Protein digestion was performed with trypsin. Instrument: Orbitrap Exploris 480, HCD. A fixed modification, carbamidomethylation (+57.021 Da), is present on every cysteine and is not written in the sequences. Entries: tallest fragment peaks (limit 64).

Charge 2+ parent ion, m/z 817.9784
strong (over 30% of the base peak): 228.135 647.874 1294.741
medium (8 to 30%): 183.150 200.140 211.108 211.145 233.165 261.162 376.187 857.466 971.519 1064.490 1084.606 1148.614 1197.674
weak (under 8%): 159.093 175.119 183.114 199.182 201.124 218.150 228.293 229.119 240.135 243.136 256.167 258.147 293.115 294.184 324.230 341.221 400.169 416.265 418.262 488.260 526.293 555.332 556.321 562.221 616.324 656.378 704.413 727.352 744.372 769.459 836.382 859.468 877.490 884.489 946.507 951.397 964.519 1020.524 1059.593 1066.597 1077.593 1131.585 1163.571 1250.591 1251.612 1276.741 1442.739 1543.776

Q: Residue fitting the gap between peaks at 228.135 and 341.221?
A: The separation is 113.086, consistent with leucine or isoleucine (L/I) at residue mass 113.084.

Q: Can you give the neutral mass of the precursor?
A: The neutral mass is 1633.942 Da, from (m/z − 1.00728) × 2.

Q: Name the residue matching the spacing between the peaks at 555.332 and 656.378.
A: The peaks are 101.046 apart, matching threonine (T) with residue mass 101.048.

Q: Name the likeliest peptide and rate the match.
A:
* INIPLLSDLTHSIAK: 99%

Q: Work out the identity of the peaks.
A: int(IP-CO) = 183.150, a2 = 200.140, y2-NH3 = 201.124, b2-NH3 = 211.108, int(IP) = 211.145, y2 = 218.150, b2 = 228.135, int(DL) = 229.119, int(IPL) = 324.230, b3 = 341.221, y4 = 418.262, y5 = 555.332, y12++ = 647.874, y6 = 656.378, y13++ = 704.413, y7 = 769.459, y8 = 884.489, y9 = 971.519, y10-H2O = 1066.597, y10 = 1084.606, y11 = 1197.674, y12-H2O = 1276.741, y12 = 1294.741
Likely co-fragmented peptide: FLDIYEKTFFQYLQQGHFK, 3+, precursor 818.09. Ions: b2 = 261.162, y2 = 294.184, b3 = 376.187, y4 = 488.260, y5 = 616.324, y7 = 857.466, y8 = 1020.524, y12 = 1543.776